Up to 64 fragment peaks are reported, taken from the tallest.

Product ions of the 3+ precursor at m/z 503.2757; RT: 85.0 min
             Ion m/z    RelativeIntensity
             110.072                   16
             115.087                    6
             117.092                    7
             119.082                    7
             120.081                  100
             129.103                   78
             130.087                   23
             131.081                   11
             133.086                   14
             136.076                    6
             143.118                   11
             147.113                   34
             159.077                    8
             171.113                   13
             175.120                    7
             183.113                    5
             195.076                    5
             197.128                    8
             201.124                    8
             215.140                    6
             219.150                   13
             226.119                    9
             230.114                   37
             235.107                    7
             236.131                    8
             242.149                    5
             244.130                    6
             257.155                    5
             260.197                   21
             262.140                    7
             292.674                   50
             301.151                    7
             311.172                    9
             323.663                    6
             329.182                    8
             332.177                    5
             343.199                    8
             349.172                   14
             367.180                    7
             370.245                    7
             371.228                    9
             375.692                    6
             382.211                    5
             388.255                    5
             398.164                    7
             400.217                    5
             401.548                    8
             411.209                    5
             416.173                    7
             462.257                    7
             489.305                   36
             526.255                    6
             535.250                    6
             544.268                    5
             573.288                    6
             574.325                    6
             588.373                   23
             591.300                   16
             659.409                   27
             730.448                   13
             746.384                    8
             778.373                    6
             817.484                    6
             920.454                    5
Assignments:
120.08  F immonium
129.10  y1-H2O
130.09  y1-NH3
147.11  y1
230.11  internal-SAA
242.15  internal-AAV
260.20  y2
301.15  b3
311.17  internal-VTQ-H2O
329.18  internal-VTQ
343.20  internal-TQI
370.25  y3-H2O
371.23  y3-NH3
388.26  y3
400.22  internal-AVTQ
489.31  y4
544.27  b5
588.37  y5
659.41  y6
730.45  y7
778.37  b7
817.48  y8
920.45  b9
Interpretation: KGDKDFSAAVTQIK
P(correct): 0.99
Chemical formula: C66H110N18O22
Monoisotopic mass: 1506.8042 Da
Precursor error: +0.7 ppm
Explained intensity: 57%
Bonds covered: 10 of 13
Observed mass: 1506.805 Da

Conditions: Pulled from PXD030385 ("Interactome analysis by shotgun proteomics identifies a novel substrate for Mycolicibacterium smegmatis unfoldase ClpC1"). Species of origin: Mycolicibacterium smegmatis MC2 155. Experimental condition: strain: MC2155; treatment: anti-FLAG co-immunoprecipitation. The protease here was trypsin. The instrument in this experiment was Q Exactive.